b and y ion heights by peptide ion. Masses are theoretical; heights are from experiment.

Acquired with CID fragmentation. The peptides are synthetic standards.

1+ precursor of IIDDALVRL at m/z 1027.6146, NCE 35
571.393 (100) = y5 | 914.531 (96) = y8 | 686.420 (95) = y6 | 896.520 (23) = b8 | 528.266 (8) = b5 | 500.355 (4) = y4 | 641.350 (4) = b6 | 801.446 (4) = y7 |
387.271 (3) = y3 | 740.419 (2) = b7

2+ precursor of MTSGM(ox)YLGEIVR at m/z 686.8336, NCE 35
573.336 (100) = y5 | 849.483 (48) = y7 | 1140.572 (46) = y10 | 570.790 (30) = y10++ | 387.271 (24) = y3 | 621.313 (24) = y11++ | 1053.540 (23) = y9 | 800.332 (20) = b7 |
274.187 (13) = y2 | 516.314 (13) = y4 | 996.518 (11) = y8 | 1198.548 (11) = b11 | 524.184 (8) = b5 | 986.396 (8) = b9 | 1099.480 (8) = b10 | 233.095 (7) = b2 |
1241.620 (5) = y11 | 857.353 (4) = b8 | 498.763 (2) = y8++ | 527.273 (2) = y9++ | 320.127 (1) = b3 | 377.149 (1) = b4

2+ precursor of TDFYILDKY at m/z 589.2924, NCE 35
498.755 (100) = b8++ | 996.504 (81) = b8 | 538.287 (33) = y4 | 868.409 (32) = b7 | 182.081 (31) = y1 | 961.503 (24) = y7 | 425.203 (23) = y3 | 640.298 (23) = b5 |
814.435 (20) = y6 | 527.214 (18) = b4 | 651.371 (18) = y5 | 753.382 (17) = b6 | 481.255 (15) = y7++ | 310.176 (12) = y2 | 217.082 (10) = b2 | 364.150 (10) = b3 |
326.189 (3) = y5++

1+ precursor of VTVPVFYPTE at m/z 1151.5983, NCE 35
852.414 (100) = y7 | 509.224 (27) = y4 | 806.445 (22) = b7 | 656.293 (13) = y5 | 346.161 (10) = y3 | 951.482 (8) = y8 | 643.381 (4) = b6 | 1004.545 (4) = b9 |
903.497 (3) = b8

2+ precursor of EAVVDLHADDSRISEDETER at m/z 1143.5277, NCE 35
886.906 (100) = y15++ | 1134.539 (59) = y9 | 1221.571 (33) = y10 | 1065.485 (29) = b10 | 534.252 (20) = y4 | 1336.598 (15) = y11 | 1079.006 (13) = y19++ | 950.458 (12) = b9 |
1752.803 (12) = b16 | 649.279 (8) = y5 | 830.364 (5) = y14++ | 865.353 (5) = y7 | 944.419 (4) = y16++ | 978.437 (4) = y8 | 405.209 (3) = y3 | 611.289 (3) = y10++ |
764.394 (3) = b7 | 835.431 (3) = b8 | 1637.777 (3) = b15 | 1043.488 (2) = y18++ | 1881.846 (2) = b17 | 668.802 (1) = y11++ | 1056.472 (1) = b19++ | 1308.618 (1) = b12 |
1451.625 (1) = y12

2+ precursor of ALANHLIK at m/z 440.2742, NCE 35
695.420 (100) = y6 | 348.214 (41) = y6++ | 404.756 (32) = y7++ | 733.436 (28) = b7 | 185.128 (22) = b2 | 624.383 (18) = y5 | 620.352 (13) = b6 | 147.113 (9) = y1 |
260.197 (9) = y2 | 373.281 (7) = y3 | 510.340 (7) = y4 | 256.166 (4) = b3 | 507.267 (4) = b5 | 312.695 (2) = y5++ | 367.221 (2) = b7++ | 370.208 (1) = b4 |
808.504 (1) = y7

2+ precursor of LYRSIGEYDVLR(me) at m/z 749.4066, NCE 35
1097.526 (100) = b9 | 401.287 (54) = y3 | 1065.557 (35) = y9 | 1309.679 (30) = b11 | 865.441 (29) = y7 | 679.377 (19) = y5 | 819.436 (18) = b7 | 1196.595 (18) = b10 |
978.525 (12) = y8 | 433.256 (9) = b3 | 611.333 (7) = y10++ | 549.267 (6) = b9++ | 692.865 (6) = y11++ | 598.801 (4) = b10++ | 633.372 (4) = b5 | 690.393 (4) = b6 |
808.420 (4) = y6 | 982.499 (4) = b8 | 516.314 (3) = y4 | 520.288 (3) = b4 | 277.155 (2) = b2 | 302.219 (2) = y2 | 491.753 (2) = b8++ | 533.282 (2) = y9++ |
655.343 (2) = b11++

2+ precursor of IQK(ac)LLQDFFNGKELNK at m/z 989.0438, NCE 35
1096.579 (100) = y9 | 868.473 (89) = y14++ | 1211.605 (65) = y10 | 412.255 (59) = b3 | 1452.748 (53) = y12 | 1339.664 (49) = y11 | 949.510 (40) = y8 | 525.340 (38) = b4 |
802.442 (37) = y7 | 881.509 (37) = b7 | 688.399 (33) = y6 | 503.282 (25) = y4 | 932.502 (25) = y15++ | 1565.832 (25) = y13 | 638.424 (21) = b5 | 915.991 (20) = b15++ |
766.482 (17) = b6 | 1603.848 (16) = b13 | 1175.646 (15) = b9 | 1716.932 (15) = b14 | 1289.689 (12) = b10 | 1474.805 (10) = b12 | 1735.938 (10) = y14 | 1028.578 (9) = b8 |
374.240 (7) = y3 | 670.336 (7) = y11++ | 783.420 (6) = y13++ | 726.878 (5) = y12++ | 631.377 (4) = y5 | 673.859 (4) = b11++ | 737.906 (4) = b12++ | 1346.710 (4) = b11 |
475.259 (2) = y8++ | 1830.975 (2) = b15 | 645.348 (1) = b10++

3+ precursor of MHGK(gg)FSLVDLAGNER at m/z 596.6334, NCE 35
657.337 (100) = b11++ | 475.226 (88) = y4 | 546.263 (65) = y5 | 774.374 (50) = y7 | 507.763 (44) = b8++ | 565.277 (33) = b9++ | 621.819 (30) = b10++ | 493.767 (22) = y9++ |
659.347 (21) = y6 | 760.397 (18) = y13++ | 458.229 (14) = b7++ | 685.848 (11) = b12++ | 873.442 (10) = y8 | 568.266 (8) = b4 | 915.451 (8) = b7 | 418.204 (7) = y3 |
269.107 (6) = b2 | 715.334 (6) = b5 | 802.366 (5) = b6 | 1014.519 (5) = b8 | 742.869 (4) = b13++ | 437.225 (3) = y8++ | 807.391 (3) = b14++ | 828.926 (3) = y14++ |
304.162 (2) = y2 | 330.177 (2) = y6++ | 401.687 (2) = b6++ | 537.283 (2) = y10++ | 731.886 (2) = y12++ | 326.128 (1) = b3 | 358.171 (1) = b5++ | 1129.546 (1) = b9

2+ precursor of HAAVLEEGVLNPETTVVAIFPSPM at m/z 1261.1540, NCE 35
1944.044 (100) = b19 | 578.264 (94) = y5 | 1133.595 (87) = b11 | 1388.713 (50) = y13 | 1019.552 (39) = b10 | 431.196 (32) = y4 | 915.983 (29) = b18++ | 1759.922 (27) = b17 |
1046.060 (25) = b20++ | 972.525 (24) = b19++ | 906.468 (21) = b9 | 1830.960 (15) = b18 | 762.385 (14) = y7 | 1660.854 (12) = b16 | 1502.756 (11) = y14 | 861.454 (9) = y8 |
691.348 (8) = y6 | 880.465 (8) = b17++ | 830.931 (6) = b16++ | 750.378 (5) = b7 | 1460.738 (5) = b14 | 1561.786 (5) = b15 | 807.400 (4) = b8 | 1359.690 (4) = b13 |
1615.840 (4) = y15 | 621.336 (3) = b6 | 960.522 (3) = y9 | 1061.570 (3) = y10 | 1094.586 (3) = b21++ | 1230.648 (3) = b12 | 492.293 (2) = b5 | 1162.618 (2) = y11 |
1186.628 (2) = b23++ | 1771.930 (2) = y17 | 615.828 (1) = b12++ | 680.349 (1) = b13++

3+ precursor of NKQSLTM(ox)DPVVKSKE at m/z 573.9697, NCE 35
393.740 (100) = y7++ | 786.472 (48) = y7 | 675.353 (41) = y12++ | 934.430 (41) = b8 | 739.382 (40) = y13++ | 590.351 (24) = y5 | 524.771 (19) = y9++ | 491.282 (14) = y4 |
467.719 (13) = b8++ | 565.779 (13) = b10++ | 243.145 (9) = b2 | 363.187 (9) = y3 | 371.204 (9) = b3 | 631.837 (9) = y11++ | 722.877 (9) = b13++ | 451.253 (8) = y8++ |
458.236 (6) = b4 | 689.419 (6) = y6 | 901.499 (6) = y8 | 516.245 (5) = b9++ | 672.367 (4) = b6 | 803.429 (4) = y14++ | 819.403 (3) = b7 | 276.155 (2) = y2 |
295.679 (2) = y5++ | 336.687 (2) = b6++ | 345.213 (2) = y6++ | 410.205 (1) = b7++ | 615.313 (1) = b11++ | 679.361 (1) = b12++ | 1229.620 (1) = b11

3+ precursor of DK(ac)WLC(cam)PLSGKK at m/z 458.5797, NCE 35
544.800 (100) = y9++ | 629.398 (35) = y6 | 286.140 (29) = b2 | 451.760 (25) = y8++ | 315.203 (19) = y6++ | 419.261 (17) = y4 | 585.303 (15) = b4 | 395.218 (13) = y7++ |
472.219 (10) = b3 | 745.334 (10) = b5 | 789.429 (6) = y7 | 373.171 (4) = b5++ | 532.345 (3) = y5 | 332.229 (2) = y3 | 421.697 (2) = b6++ | 147.113 (1) = y1 |
842.387 (1) = b6